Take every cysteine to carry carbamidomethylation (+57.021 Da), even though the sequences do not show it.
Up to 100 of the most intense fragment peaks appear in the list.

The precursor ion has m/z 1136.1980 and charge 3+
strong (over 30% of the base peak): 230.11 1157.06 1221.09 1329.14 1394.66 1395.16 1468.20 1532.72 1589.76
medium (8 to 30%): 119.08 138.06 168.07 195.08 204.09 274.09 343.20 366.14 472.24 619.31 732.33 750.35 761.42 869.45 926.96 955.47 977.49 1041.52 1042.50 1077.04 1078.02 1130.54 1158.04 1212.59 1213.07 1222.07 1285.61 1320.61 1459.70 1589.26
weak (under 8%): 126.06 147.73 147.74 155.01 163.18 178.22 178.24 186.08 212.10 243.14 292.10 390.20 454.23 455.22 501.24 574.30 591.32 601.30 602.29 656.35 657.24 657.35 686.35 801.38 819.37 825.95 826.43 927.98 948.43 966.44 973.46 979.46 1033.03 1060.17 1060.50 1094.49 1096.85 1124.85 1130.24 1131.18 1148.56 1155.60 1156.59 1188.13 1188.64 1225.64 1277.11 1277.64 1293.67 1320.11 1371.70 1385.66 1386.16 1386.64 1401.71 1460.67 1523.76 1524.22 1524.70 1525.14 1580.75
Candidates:
1. TQLEFMSEQCAQTDSEPLRLSPGGSTAFYR | 99%
Modifications: only the fixed ones | Monoisotopic mass: 3405.5606 Da | Precursor error: +3.4 ppm | Explained intensity: 74% | Cleavages seen: 21 of 29 | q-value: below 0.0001
Labelled peaks: b2-H2O 212.10, b2 230.11, internal LE 243.14, b3 343.20, internal LEF 390.20, b4-H2O 454.23, b4-NH3 455.22, b4 472.24, a5 591.32, b5-H2O 601.30, b5-NH3 602.29, b5 619.31, y12²⁺ 656.35, y5 657.35, b6-H2O 732.33, b6 750.35, y14²⁺ 761.42, y7 801.38, b7-H2O 819.37, y15²⁺ 825.95, y16²⁺ 869.45, y17²⁺ 926.96, b8-H2O 948.43, y9 955.47, b8 966.44, y18²⁺ 977.49, y19-NH3²⁺ 1033.03, y19²⁺ 1041.52, y10 1042.50, y20²⁺ 1077.04, b9 1094.49, precursor-NH3³⁺ 1130.54, y21-NH3²⁺ 1148.56, y11 1155.60, y21²⁺ 1157.06, y22-NH3²⁺ 1212.59, y22²⁺ 1221.09, y23-NH3²⁺ 1277.11, y23²⁺ 1285.61, y12-H2O 1293.67, y24-H2O²⁺ 1320.11, y24-NH3²⁺ 1320.61, y24²⁺ 1329.14, y25-H2O²⁺ 1385.66, y25-NH3²⁺ 1386.16, y25²⁺ 1394.66, y25²⁺ isotope 1395.16, y26²⁺ 1468.20, y27²⁺ 1532.72, y28-NH3²⁺ 1580.75, y28²⁺ 1589.26, y28²⁺ isotope 1589.76

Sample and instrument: The sample was digested using trypsin. Recorded with HCD fragmentation (instrument: Orbitrap Fusion Lumos).